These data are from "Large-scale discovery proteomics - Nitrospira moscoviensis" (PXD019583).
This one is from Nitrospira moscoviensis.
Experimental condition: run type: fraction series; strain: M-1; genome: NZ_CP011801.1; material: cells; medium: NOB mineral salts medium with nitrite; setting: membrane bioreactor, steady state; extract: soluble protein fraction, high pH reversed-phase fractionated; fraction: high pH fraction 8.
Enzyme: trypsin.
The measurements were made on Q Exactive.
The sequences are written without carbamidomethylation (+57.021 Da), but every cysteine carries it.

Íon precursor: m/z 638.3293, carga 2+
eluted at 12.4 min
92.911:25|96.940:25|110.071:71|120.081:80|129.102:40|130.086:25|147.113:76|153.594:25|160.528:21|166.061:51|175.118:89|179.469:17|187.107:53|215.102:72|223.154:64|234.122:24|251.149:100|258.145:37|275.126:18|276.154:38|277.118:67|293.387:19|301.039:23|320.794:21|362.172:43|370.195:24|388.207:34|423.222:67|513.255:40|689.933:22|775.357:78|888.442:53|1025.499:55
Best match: LHHISNGGLGDR (strong)
Mass error: -3.1 ppm | Share of listed intensity explained: 41% | Bond coverage: 4 of 11 | Protein match: Acyloxyacyl hydrolase (NITMOv2_0088, A0A0K2G6P9) | Protein positions: 181-192 | Species: Nitrospira moscoviensis | Precursor neutral mass: 1274.644 Da | Order not fixed by the main ion series: L1-H2, S5-D11
Marked peaks: 110.07 [immonium H]; 175.12 [y1]; 223.15 [a2]; 251.15 [b2]; 370.20 [b3-H2O]; 388.21 [b3]; 513.26 [y10++]; 775.36 [y8]; 888.44 [y9]; 1025.50 [y10]